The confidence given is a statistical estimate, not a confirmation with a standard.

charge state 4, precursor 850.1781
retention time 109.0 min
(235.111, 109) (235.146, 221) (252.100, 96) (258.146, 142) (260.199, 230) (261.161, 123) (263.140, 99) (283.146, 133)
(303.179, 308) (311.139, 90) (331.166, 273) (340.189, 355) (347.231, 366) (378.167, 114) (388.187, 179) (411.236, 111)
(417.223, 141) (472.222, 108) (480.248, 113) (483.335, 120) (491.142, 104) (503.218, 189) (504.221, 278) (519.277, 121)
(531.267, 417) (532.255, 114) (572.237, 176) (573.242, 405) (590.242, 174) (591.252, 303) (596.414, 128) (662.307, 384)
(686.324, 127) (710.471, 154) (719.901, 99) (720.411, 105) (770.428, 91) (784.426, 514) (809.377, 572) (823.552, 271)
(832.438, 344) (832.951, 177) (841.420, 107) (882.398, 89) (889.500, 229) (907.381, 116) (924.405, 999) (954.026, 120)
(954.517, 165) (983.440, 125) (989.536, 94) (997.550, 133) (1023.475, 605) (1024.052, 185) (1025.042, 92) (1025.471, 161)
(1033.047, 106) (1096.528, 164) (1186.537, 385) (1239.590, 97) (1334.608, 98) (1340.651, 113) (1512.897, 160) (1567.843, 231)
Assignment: IAK(cam)LLNIKNDEEEPLEASFYVDFMNNQR (65%); (cam)-IAKLLNIKNDEEEPLEASFYVDFMNNQR (5%); anything else (30%)
Labelled peaks (top candidate):
303.179 → y2
417.223 → y3
531.267 → y4
662.307 → y5
809.377 → y6
924.405 → y7
1023.475 → y8
1186.537 → y9
483.335 → b4
596.414 → b5
823.552 → b7
719.901 → b12^2
1567.843 → b13
784.426 → b13^2
832.951 → b14^2
889.500 → b15^2
989.536 → b17^2
1033.047 → b18^2
907.381 → y7-NH3
1024.052 → b18-H2O^2
235.111 → int(SF)
235.146 → int(YV-CO)
263.140 → int(YV)
283.146 → int(FY-CO)
311.139 → int(FY)
340.189 → int(EPL)
378.167 → int(YVD)

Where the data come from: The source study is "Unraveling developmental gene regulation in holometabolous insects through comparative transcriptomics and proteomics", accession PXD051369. Source species: Bombyx mori. Enzymatic digestion was performed using trypsin. Fragmentation was carried out by HCD, with Orbitrap Exploris 480 as the instrument.